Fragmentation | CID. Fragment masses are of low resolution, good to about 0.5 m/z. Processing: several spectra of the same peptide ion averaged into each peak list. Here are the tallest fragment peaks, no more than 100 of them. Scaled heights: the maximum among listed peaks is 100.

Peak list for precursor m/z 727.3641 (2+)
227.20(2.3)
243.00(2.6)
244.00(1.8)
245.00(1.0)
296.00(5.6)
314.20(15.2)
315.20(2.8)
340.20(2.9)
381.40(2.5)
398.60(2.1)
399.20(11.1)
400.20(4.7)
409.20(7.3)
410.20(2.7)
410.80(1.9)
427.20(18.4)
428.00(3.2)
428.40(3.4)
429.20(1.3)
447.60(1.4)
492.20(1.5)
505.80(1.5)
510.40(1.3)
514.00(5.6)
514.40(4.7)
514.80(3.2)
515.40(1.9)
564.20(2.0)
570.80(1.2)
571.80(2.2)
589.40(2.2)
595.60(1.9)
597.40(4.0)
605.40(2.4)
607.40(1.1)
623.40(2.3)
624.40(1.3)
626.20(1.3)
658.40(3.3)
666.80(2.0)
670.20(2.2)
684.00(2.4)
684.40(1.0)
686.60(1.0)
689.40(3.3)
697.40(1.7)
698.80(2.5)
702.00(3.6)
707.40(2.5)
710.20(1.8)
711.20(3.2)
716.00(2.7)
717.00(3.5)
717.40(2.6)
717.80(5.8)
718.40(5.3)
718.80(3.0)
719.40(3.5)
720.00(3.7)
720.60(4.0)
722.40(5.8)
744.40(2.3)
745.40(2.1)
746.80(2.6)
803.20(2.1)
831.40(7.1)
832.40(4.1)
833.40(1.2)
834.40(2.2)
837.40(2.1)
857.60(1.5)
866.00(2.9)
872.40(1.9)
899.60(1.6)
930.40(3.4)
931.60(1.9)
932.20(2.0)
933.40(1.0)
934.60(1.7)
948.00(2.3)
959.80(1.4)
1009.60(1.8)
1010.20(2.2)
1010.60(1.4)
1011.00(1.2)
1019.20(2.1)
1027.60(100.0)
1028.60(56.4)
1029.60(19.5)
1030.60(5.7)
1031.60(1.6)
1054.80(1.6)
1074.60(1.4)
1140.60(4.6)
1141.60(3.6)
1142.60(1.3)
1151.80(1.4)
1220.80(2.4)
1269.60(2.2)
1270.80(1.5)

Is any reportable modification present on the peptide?
Nope.

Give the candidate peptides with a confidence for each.
SPEIPVSFSEFSK
Reliability: 0.99

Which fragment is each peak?
1027.60: y9+; 1028.60: y9+ 13C; 427.20: b4+; 314.20: b3+; 399.20: a4+; 409.20: b4-H2O+; 831.40: y7+; 718.40: precursor-H2O++; 1140.60: y10+; 832.40: y7+ 13C; 597.40: y5+; 1141.60: y10+ 13C; 930.40: y8+; 410.20: b4-H2O+ 13C; 605.40: b6-H2O+; 623.40: b6+; 744.40: y6+; 1269.60: y11+; 931.60: y8+ 13C

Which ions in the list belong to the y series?
y5, y6, y7, y8, y9, y10 and y11.